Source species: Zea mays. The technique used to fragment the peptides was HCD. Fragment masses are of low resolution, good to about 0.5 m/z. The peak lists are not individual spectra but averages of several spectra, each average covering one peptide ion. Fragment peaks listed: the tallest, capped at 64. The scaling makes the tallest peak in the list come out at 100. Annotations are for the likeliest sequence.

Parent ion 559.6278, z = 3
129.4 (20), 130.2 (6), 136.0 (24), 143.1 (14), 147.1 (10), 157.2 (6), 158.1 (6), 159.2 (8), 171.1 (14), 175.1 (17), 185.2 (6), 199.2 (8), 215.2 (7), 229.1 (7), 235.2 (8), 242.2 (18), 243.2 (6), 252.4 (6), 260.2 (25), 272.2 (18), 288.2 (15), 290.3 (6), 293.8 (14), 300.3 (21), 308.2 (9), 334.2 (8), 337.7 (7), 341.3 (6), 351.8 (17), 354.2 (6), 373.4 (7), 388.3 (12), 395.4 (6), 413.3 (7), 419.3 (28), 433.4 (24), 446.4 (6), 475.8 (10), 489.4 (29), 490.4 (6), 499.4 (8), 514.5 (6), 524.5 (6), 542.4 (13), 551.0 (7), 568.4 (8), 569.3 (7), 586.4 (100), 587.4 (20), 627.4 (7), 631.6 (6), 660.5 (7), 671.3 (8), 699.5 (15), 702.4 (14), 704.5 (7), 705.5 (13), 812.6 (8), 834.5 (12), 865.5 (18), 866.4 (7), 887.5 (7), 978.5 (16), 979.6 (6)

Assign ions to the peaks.
175.1 -> y1 +R; 159.2 -> y3(2+) +AA; 388.3 -> y4 +A; 489.4 -> y5 +T; 586.4 -> y6 +P; 293.8 -> y6(2+); 699.5 -> y7 +L; 812.6 -> y8 +L; 171.1 -> b2 +AV; 308.2 -> b3 +H; 542.4 -> b5 +PH; 702.4 -> b6 +C[Carbamidomethyl]; 351.8 -> b6(2+); 865.5 -> b7 +Y; 433.4 -> b7(2+); 978.5 -> b8 +L; 157.2 -> y1-H2O; 300.3 -> y3-NH3; 341.3 -> y7-H2O(2+); 290.3 -> b3-H2O; 143.1 -> a2; 568.4 -> y10(2+) or y6-H2O; 490.4 -> y5 iso1; 587.4 -> y6 iso1; 866.4 -> b7 iso1; 979.6 -> b8 iso1

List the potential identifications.
AVHPHC[Carbamidomethyl]YLLPTAAAR (confidence 99%)

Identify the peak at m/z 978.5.
m/z 978.5 represents b8, namely the first 8 residues (AVHPHCYL), charge 1+.

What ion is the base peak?
m/z 586.4 is assigned as y6, that is, the last 6 residues (PTAAAR), charge 1+.

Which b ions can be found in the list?
b2, b3, b5, b6, b7 and b8.

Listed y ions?
y1, y3, y4, y5, y6, y7 and y8.